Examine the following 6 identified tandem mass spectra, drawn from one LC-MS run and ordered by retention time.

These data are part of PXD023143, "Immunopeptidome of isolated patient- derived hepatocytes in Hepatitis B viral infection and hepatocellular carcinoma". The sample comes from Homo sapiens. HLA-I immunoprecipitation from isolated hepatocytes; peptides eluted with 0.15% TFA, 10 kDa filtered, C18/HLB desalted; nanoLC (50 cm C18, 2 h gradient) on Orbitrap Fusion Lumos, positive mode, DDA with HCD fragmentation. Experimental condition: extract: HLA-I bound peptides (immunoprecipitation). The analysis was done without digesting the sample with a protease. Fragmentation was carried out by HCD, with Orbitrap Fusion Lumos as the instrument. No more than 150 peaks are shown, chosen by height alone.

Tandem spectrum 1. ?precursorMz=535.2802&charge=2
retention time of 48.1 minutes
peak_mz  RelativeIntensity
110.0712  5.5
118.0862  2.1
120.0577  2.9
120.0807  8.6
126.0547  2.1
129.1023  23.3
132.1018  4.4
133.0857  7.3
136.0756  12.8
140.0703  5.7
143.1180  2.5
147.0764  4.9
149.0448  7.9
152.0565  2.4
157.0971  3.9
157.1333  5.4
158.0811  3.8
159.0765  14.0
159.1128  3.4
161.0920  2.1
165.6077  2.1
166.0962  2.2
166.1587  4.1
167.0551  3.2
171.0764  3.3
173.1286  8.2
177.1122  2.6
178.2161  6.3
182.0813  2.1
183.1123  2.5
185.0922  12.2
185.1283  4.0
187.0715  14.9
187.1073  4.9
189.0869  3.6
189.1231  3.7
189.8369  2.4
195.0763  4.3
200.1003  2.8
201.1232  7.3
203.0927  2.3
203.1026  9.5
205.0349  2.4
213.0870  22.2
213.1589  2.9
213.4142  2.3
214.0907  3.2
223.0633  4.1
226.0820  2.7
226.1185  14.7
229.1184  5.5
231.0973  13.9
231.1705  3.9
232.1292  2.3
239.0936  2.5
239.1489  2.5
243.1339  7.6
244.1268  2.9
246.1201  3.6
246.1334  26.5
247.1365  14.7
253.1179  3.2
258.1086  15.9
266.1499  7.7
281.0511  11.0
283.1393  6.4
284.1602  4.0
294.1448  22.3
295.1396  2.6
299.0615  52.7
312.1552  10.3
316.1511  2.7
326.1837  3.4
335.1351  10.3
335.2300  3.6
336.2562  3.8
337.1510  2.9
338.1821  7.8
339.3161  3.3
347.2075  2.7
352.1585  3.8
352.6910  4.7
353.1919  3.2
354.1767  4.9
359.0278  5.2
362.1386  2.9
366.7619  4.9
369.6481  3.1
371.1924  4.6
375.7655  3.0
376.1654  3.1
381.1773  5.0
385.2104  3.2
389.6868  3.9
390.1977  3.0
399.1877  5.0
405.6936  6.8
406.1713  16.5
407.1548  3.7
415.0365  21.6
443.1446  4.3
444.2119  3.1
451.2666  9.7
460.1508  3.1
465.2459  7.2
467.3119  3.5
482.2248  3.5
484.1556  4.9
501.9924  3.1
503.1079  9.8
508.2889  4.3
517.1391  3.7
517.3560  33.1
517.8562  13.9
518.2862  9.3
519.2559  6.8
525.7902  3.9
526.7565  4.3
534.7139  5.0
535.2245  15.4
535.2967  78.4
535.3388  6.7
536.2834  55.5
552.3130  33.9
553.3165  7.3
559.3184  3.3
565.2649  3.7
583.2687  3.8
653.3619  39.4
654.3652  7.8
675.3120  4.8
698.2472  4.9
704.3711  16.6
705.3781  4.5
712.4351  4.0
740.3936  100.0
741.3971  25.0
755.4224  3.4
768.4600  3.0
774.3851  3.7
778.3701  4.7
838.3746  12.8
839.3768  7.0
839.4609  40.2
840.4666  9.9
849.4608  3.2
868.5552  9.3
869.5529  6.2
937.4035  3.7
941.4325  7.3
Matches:
- ETVSTTLRY (confidence 0.99)
Peak identities:
imm(Y)	136.08
y1	182.08
a2	203.10
b2-H2O	213.09
b2-H2O 13C	214.09
b2	231.10
b3-H2O	312.16
y2	338.18
b4-H2O	399.19
y3	451.27
y4	552.31
y4 13C	553.32
y5	653.36
y5 13C	654.37
y6	740.39
y6 13C	741.40
y7	839.46
y7 13C	840.47

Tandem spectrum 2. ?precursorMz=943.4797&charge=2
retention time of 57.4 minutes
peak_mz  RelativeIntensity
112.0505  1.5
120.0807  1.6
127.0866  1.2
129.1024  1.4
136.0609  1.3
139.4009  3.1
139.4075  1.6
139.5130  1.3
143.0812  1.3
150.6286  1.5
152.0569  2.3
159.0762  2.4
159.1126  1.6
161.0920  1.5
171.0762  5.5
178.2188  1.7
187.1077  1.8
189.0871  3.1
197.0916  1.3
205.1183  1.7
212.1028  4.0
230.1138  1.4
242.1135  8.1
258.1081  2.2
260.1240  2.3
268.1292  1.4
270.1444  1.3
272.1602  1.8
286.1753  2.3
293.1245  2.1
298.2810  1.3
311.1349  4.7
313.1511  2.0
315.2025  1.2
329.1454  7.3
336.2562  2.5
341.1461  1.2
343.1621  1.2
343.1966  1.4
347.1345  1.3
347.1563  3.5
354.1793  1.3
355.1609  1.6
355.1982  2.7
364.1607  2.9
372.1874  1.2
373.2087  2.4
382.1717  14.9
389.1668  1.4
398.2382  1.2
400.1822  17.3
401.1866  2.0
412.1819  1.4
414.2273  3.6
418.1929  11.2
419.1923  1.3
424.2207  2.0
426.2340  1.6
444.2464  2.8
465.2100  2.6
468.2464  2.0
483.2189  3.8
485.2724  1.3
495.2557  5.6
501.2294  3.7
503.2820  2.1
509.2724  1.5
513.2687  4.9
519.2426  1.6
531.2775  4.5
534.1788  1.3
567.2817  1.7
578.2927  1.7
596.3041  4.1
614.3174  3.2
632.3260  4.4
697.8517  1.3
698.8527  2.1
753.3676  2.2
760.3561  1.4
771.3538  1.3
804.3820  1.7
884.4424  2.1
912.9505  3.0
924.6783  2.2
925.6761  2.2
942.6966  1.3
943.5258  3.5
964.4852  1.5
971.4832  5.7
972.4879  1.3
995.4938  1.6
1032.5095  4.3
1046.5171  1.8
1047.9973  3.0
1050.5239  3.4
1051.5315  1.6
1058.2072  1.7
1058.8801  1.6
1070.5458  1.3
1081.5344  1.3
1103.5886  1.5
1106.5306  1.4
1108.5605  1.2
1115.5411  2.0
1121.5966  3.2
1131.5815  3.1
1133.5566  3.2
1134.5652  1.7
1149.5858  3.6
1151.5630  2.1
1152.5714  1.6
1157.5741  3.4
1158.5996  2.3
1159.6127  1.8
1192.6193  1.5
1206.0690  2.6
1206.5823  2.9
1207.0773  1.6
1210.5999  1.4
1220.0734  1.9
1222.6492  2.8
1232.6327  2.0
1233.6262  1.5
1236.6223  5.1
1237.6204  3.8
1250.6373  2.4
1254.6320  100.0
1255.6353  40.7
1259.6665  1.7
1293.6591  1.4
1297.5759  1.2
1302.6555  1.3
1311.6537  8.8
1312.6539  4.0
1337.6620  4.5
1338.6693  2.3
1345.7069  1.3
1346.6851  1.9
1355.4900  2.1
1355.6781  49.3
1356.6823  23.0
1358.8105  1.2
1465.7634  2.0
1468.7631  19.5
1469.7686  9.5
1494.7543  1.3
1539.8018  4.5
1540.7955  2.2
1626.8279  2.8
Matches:
- STASAITPSVSRTSFTSVS (confidence 0.99)
Peak identities:
imm(F)	120.08
AS internal	159.08
a2	161.09
b2-H2O	171.08
y2-H2O	187.11
b2	189.09
y2	205.12
ASA-H2O internal	212.10
ASA internal	230.11
b3-H2O	242.11
b3	260.12
SAI internal	272.16
AIT internal	286.18
b4-H2O	329.15
ASAI internal	343.20
b4	347.16
SAIT internal	373.21
b5-H2O	400.18
b5-H2O 13C	401.19
b5	418.19
b5 13C	419.19
a6	503.28
b6-H2O	513.27
b6	531.28
b7-H2O	614.32
b7	632.33
y8	884.44
y9	971.48
y9 13C	972.49
y10	1070.55
y11	1157.57
y12-H2O	1236.62
y12-H2O 13C	1237.62
y12	1254.63
y12 13C	1255.64
b13	1259.67
y13-H2O	1337.66
y13-H2O 13C	1338.67
b14	1346.69
y13	1355.68
y13 13C	1356.68
y14	1468.76
y14 13C	1469.77
y15	1539.80
y15 13C	1540.80
y16	1626.83

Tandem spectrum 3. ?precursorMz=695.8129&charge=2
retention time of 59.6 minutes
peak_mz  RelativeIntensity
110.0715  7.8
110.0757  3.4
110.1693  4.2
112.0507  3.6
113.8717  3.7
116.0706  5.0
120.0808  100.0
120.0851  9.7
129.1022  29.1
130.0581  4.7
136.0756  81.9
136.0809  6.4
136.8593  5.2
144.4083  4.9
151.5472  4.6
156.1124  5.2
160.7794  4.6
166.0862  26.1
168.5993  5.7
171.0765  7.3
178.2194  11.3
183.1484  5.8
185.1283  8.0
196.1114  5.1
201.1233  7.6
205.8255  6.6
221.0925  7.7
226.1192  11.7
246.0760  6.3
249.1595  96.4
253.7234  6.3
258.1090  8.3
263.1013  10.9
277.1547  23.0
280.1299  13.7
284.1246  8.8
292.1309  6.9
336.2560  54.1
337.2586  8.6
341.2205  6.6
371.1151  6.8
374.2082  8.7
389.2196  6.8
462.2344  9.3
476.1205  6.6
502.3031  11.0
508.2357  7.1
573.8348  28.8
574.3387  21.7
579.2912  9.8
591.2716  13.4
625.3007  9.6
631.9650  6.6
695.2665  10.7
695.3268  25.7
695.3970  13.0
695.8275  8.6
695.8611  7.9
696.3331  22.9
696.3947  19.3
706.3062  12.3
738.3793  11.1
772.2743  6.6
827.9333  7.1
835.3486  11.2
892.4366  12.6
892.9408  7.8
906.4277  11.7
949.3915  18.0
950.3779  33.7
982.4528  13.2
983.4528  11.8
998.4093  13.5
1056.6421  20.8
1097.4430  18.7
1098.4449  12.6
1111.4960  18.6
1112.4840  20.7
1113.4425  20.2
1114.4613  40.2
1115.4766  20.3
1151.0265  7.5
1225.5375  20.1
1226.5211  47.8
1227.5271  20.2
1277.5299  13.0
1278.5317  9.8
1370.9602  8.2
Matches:
- IYGEKFEDENF (confidence 0.99)
Peak identities:
imm(F)	120.08
imm(Y)	136.08
y1	166.09
YG internal	221.09
a2	249.16
y2-NH3	263.10
b2	277.15
y2	280.13
GEKF internal	462.23
b6	738.38
b8	982.45
b8 13C	983.45
y9-NH3	1097.44
y9-NH3 13C	1098.44
b9	1111.50
y9	1114.46
b10	1225.54
y10	1277.53
y10 13C	1278.53

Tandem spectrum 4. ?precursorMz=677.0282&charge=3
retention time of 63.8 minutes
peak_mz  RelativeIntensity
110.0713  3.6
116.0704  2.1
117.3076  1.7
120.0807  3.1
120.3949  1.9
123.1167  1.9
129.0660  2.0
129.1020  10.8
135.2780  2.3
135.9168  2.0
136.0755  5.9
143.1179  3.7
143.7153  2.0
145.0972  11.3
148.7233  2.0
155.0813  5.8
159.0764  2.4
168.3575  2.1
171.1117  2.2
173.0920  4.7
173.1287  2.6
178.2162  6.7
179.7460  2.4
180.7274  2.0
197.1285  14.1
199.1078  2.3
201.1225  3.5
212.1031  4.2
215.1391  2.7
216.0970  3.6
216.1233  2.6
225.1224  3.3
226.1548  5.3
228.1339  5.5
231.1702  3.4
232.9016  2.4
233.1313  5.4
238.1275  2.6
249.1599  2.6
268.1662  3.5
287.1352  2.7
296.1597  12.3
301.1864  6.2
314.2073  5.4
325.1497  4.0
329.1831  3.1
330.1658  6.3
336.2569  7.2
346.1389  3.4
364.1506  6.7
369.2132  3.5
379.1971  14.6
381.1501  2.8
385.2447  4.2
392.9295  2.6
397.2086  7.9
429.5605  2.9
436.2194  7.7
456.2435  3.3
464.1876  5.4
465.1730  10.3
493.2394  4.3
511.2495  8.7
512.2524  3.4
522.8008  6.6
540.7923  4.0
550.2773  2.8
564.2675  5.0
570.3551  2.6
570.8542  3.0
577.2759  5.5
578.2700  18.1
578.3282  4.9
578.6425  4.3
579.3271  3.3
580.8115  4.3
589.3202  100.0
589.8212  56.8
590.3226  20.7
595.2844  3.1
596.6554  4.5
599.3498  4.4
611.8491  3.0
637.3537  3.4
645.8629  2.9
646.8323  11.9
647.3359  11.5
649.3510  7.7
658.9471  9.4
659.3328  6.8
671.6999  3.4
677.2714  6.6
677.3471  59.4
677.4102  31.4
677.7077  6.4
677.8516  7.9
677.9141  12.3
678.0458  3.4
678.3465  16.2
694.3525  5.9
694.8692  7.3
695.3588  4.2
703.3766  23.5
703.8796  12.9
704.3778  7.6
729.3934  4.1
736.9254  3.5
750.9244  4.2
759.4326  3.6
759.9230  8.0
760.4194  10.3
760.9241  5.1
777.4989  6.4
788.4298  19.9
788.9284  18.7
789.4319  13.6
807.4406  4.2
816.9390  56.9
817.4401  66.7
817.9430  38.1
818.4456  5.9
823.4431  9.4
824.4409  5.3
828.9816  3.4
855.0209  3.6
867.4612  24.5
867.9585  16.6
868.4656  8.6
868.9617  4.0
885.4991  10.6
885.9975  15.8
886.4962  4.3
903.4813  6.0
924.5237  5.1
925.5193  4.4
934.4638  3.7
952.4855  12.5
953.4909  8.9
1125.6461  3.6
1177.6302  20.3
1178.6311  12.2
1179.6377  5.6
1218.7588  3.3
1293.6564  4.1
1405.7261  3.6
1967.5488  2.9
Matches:
- [Gln->pyro-Glu]-QIATGGIIDPKESHRLPVD (confidence 0.99)
Peak identities:
imm(H)	110.07
GI-CO internal	143.12
AT-CO internal	145.10
AT-H2O internal	155.08
TG internal	159.08
GI internal	171.11
AT internal	173.09
a2	197.13
TGG internal	216.10
b2	225.12
PK internal	226.15
GGI internal	228.13
a3	268.17
ATGG internal	287.14
b3	296.16
TGGI internal	329.18
y3	330.17
a4	369.21
b4-H2O	379.20
b4	397.21
b5-H2O	436.22
b6-H2O	493.24
b6	511.25
b6 13C	512.25
y9++	540.79
y16+++	578.64
y10-NH3++	580.81
y10++	589.32
y10++ 13C	589.82
y10++ 13C2	590.32
y5	599.35
y11++	646.83
y11++ 13C	647.34
y12-NH3++	694.87
y12++	703.38
y12++ 13C	703.88
y12++ 13C2	704.38
y13++	759.92
y13++ 13C	760.42
y13++ 13C2	760.92
y14++	788.43
y14++ 13C	788.93
y14++ 13C2	789.43
y15++	816.94
y15++ 13C	817.44
y15++ 13C2	817.94
y15++ 13C3	818.45
y7	823.44
y7 13C	824.44
y16++	867.46
y16++ 13C	867.96
y16++ 13C2	868.47
y16++ 13C3	868.96
y8-H2O	934.46
y8	952.49
y8 13C	953.49
y10	1177.63
y10 13C	1178.63
y10 13C2	1179.64
b13	1293.66
y12	1405.73

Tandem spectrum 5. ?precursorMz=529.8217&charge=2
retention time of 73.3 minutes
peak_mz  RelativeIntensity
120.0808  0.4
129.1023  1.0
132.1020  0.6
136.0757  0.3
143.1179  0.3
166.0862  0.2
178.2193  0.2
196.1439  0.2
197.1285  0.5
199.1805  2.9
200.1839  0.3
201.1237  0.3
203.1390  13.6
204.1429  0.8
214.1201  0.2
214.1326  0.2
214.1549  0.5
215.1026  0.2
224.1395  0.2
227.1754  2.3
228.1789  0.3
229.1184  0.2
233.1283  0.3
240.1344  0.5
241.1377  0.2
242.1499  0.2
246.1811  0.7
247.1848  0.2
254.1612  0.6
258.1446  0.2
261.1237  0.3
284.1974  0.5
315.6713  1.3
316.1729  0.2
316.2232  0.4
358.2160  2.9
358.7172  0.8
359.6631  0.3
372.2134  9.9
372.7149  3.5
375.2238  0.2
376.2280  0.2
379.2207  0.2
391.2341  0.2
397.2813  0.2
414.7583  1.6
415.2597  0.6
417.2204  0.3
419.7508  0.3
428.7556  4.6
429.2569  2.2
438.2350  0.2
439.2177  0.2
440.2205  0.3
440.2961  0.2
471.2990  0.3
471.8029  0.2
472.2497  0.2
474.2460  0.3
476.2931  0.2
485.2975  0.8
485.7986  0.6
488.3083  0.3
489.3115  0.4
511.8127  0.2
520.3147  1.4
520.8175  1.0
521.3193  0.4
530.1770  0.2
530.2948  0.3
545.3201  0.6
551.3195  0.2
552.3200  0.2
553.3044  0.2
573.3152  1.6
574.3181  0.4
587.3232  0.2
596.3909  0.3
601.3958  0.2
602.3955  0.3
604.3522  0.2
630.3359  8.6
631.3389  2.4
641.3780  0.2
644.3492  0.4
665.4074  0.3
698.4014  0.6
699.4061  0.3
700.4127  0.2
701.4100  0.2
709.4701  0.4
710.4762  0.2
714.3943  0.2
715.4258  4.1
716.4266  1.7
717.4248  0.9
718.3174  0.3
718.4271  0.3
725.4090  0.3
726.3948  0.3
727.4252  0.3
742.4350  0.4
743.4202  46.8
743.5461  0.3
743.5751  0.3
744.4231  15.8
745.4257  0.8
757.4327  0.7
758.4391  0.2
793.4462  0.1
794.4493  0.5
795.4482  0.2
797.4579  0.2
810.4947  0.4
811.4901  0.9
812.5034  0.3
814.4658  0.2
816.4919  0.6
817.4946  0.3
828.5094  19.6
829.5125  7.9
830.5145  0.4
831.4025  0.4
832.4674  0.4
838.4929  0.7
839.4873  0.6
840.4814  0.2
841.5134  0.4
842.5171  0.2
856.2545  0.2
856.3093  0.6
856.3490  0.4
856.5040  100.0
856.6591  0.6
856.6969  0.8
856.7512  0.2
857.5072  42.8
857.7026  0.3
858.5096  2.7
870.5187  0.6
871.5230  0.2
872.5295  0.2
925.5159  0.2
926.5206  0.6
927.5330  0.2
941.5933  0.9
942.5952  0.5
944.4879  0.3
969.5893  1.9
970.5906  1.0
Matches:
- RPYGVGLLIA (confidence 0.99)
Peak identities:
imm(Y)	136.08
LL-CO internal	199.18
LL-CO internal 13C	200.18
y2	203.14
y2 13C	204.14
GVG internal	214.12
LL internal	227.18
LL internal 13C	228.18
PY-CO internal	233.13
b2	254.16
PY internal	261.12
GLL internal	284.20
b6++	315.67
b6++ 13C	316.17
y3	316.22
b7++	372.21
b7++ 13C	372.71
GLLI internal	397.28
b3	417.22
b8-H2O++	419.75
b8++	428.76
b8++ 13C	429.26
b4	474.25
b9-H2O++	476.29
b9++	485.30
b9++ 13C	485.80
a5	545.32
b5	573.32
b5 13C	574.32
PYGVGL internal	587.32
b6	630.34
b6 13C	631.34
a7	715.43
a7 13C	716.43
a7 13C2	717.42
a7 13C3	718.43
b7-H2O	725.41
b7-NH3	726.39
b7	743.42
b7 13C	744.42
b7 13C2	745.43
a8	828.51
a8 13C	829.51
a8 13C2	830.51
b8-H2O	838.49
b8	856.50
a9	941.59
a9 13C	942.60
b9	969.59
b9 13C	970.59

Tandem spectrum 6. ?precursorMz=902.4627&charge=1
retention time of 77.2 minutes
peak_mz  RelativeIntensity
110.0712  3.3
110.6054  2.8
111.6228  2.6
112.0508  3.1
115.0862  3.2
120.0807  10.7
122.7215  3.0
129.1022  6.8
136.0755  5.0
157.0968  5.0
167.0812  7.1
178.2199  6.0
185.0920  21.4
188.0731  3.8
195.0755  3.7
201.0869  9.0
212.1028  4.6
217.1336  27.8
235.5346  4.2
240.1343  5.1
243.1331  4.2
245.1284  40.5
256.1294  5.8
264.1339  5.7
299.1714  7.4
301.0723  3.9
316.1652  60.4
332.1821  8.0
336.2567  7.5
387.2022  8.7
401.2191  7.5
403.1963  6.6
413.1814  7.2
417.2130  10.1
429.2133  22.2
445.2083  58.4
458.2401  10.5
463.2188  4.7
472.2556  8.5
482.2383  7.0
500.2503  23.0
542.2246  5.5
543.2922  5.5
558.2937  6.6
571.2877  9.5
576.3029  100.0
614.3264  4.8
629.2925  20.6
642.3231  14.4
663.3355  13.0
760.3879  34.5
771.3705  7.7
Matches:
- AAPSPFAEL (confidence 0.99)
Peak identities:
a2	115.09
imm(F)	120.08
b3	240.13
y2-H2O	243.13
APS internal	256.13
PFA internal	316.17
y3	332.18
SPFA internal	403.20
PSPF internal	429.21
PFAE internal	445.21
PSPFA internal	500.25
a6	543.29
y5-H2O	558.29
b6	571.29
y5	576.30
a7	614.33
PSPFAE internal	629.29
b7	642.32
y6	663.34
y7	760.39
b8	771.37